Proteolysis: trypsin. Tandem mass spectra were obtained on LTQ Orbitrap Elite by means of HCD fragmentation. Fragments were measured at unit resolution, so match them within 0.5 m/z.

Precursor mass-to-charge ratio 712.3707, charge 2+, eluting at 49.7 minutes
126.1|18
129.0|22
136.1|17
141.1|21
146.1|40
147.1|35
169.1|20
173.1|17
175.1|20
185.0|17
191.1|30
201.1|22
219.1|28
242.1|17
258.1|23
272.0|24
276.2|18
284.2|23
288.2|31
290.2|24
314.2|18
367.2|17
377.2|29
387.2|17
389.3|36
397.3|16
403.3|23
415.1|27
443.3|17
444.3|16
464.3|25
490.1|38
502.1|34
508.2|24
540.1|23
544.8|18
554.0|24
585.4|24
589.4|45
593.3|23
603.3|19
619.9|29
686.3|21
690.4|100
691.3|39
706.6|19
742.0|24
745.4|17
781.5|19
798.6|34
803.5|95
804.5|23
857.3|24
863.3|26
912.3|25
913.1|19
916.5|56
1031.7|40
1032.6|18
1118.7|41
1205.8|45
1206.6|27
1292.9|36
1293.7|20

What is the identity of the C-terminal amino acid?
K, that is, lysine.

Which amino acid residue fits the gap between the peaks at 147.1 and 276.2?
The spacing of 129.1 matches glutamate (E), whose residue mass is 129.0.

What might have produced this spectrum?
MSSSDILTSIIEK
ID confidence: near certain

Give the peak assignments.
- 147.1: y1
- 191.1: a2
- 201.1: b2-H2O
- 219.1: b2
- 258.1: y2-H2O
- 276.2: y2
- 288.2: b3-H2O
- 389.3: y3
- 490.1: b5-H2O
- 508.2: b5
- 589.4: y5
- 593.3: a6
- 603.3: y11++ or b6-H2O
- 690.4: y6
- 691.3: y6 isotope
- 803.5: y7
- 804.5: y7 isotope
- 916.5: y8
- 1031.7: y9
- 1032.6: y9 isotope
- 1118.7: y10
- 1205.8: y11
- 1206.6: y11 isotope
- 1292.9: y12

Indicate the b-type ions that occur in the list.
b2 and b5.

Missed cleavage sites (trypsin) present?
No.

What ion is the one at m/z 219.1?
Peak m/z 219.1 -> b2: the first 2 residues (MS), charge 1+.

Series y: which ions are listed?
y1, y2, y3, y5, y6, y7, y8, y9, y10, y11 and y12.